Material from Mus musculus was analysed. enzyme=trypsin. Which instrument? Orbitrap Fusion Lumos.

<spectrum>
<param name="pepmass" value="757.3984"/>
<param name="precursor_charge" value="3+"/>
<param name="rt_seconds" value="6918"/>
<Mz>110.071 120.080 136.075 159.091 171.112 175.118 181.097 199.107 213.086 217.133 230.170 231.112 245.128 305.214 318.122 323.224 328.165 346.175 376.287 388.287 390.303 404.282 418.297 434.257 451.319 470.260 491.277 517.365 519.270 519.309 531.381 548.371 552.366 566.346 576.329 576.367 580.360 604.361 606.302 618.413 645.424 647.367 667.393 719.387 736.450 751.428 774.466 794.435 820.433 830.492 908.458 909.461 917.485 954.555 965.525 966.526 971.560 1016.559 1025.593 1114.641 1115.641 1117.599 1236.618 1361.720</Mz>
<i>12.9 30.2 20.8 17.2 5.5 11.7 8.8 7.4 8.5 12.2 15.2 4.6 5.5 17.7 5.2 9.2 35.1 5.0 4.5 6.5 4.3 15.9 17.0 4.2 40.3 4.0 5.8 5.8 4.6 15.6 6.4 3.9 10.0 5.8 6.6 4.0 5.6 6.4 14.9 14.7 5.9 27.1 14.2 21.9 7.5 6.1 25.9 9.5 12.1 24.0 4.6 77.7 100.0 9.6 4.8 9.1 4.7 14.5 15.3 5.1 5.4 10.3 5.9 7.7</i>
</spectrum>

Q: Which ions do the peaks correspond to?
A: 120.080 immonium F, 171.112 int(PT-CO), 175.118 y1, 181.097 int(PT-H2O), 199.107 int(PT), 213.086 int(DP), 217.133 int(PF-CO), 245.128 int(PF), 305.214 intact tag, 318.122 y2-NH3, 328.165 int(PFT-H2O), 346.175 int(PFT), 376.287 a1, 404.282 b1, 470.260 int(PTISA), 519.270 y4, 519.309 b2, 606.302 y5, 647.367 b3, 719.387 y6, 794.435 b4, 820.433 y7, 909.461 b5, 917.485 y8, 1016.559 y9, 1117.599 y10, 1236.618 b8-H2O, 1361.720 y12

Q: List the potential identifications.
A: [TMTpro]-VDQFDPFTVPTISAIC[Carbamidomethyl]R - confident

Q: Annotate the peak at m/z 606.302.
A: The ion y5 gives the peak at m/z 606.302; it corresponds to the last 5 residues (SAICR), charge 1+.